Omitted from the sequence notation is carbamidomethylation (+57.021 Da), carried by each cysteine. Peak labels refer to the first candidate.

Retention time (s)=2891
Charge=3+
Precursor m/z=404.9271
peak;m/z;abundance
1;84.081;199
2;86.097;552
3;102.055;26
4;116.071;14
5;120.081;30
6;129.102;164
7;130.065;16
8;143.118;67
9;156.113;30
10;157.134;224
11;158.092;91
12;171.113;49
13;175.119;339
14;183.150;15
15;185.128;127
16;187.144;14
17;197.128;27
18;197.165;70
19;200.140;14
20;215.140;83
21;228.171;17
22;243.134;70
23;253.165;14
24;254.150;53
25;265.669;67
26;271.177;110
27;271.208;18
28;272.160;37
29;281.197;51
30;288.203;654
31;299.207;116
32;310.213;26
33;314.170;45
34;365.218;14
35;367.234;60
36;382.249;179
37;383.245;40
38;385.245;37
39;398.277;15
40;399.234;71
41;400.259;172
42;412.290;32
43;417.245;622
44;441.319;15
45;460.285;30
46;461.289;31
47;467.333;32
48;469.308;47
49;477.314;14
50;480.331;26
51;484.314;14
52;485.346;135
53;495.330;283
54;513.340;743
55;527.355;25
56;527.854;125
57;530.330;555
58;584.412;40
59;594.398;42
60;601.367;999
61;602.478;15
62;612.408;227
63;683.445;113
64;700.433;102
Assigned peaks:
  175.119 y1
  288.203 y2
  417.245 y3
  530.330 y4
  265.669 y4 2+
  601.367 y5
  700.433 y6
  299.207 b3
  400.259 b4
  513.340 b5
  612.408 b6
  683.445 b7
  158.092 y1-NH3
  271.177 y2-NH3
  399.234 y3-H2O
  281.197 b3-H2O
  382.249 b4-H2O
  495.330 b5-H2O
  594.398 b6-H2O
  485.346 a5
  584.412 a6
  143.118 int GL-CO
  157.134 int AL-CO
  171.113 int GL
  185.128 int AL
  187.144 int LT-CO
  197.128 int LT-H2O
  215.140 int LT
  243.134 int LE
  254.150 int GLT-H2O
  272.160 int GLT
  314.170 int ALE
  385.245 int GLTL
  84.081 immonium K-NH3
  86.097 immonium L/I
  102.055 immonium E
Hits: {"KGLTLVALELR": 0.99}
Bonds covered: 8 of 10; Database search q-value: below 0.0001; Protein: Nucleoside diphosphate kinase (ndk, Q0RPG8); Order not fixed by the main ion series: K1-L3

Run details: Species sampled: Frankia alni ACN14a. The sample: strain: ACN14a. Peptides were produced with trypsin as the protease. Acquired on Q Exactive.